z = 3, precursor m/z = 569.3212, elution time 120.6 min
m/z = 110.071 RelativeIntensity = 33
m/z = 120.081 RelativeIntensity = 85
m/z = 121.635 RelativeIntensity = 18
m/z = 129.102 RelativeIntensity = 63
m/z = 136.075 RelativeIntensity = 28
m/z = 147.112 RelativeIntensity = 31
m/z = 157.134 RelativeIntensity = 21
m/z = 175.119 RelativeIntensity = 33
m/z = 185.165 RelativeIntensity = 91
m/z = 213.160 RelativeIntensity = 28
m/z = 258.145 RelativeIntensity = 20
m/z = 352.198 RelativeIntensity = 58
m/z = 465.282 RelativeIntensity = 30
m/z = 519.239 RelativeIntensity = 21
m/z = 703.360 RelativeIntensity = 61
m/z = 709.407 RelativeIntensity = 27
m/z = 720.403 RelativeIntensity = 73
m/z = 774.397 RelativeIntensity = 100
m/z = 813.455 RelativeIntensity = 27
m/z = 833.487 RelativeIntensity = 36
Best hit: LTHIPTGIVAAIQDEK (confidence 0.90); alternatively LTHLPTGIVAAIQDEK (confidence 0.10)
Mass alone cannot separate the I and L versions.
Modifications: none
Chemical formula: C76H128N20O24
Calculated mass: 1704.9410 Da
Error: +0.4 ppm
Matched intensity: 73%
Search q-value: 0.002
Neutral mass: 1704.942 Da
Stretches of unproven order: L1-H3, P5-G7, A11-I12, Q13-E15
Labelled peaks (top candidate):
| m/z | ion |
|---|---|
| 110.071 | imm(H) |
| 129.102 | y1-H2O+ |
| 147.112 | y1+ |
| 185.165 | int IV-CO |
| 213.160 | int IV |
| 258.145 | y2-H2O+ |
| 352.198 | b3+ |
| 465.282 | b4+ |
| 519.239 | y4+ |
| 703.360 | y6+ |
| 720.403 | b7+ |
| 774.397 | y7+ |
| 833.487 | b8+ |

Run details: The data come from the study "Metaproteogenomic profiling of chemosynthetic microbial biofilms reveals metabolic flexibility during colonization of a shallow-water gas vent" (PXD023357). Metaproteogenomic study of filamentous chemosynthetic microbial biofilms at a shallow-water CO2/H2S gas vent, comparing a young biofilm (grown 4 days on glass slides) with an established filament community on rocks. One sample of each stage was analysed by label-free metaproteomics, with metagenomes used for protein identification. Conditions of this sample: organism: microbial mat metagenome (Epsilon- and Gammaproteobacteria); material: filamentous microbial biofilm; setting: shallow-water marine gas vent, about 3 m depth; extract: total protein, Laemmli buffer and urea, in-gel trypsin digest; method: label-free nanoLC-MS/MS, C18, Q Exactive HF, data-dependent acquisition. Digested with trypsin.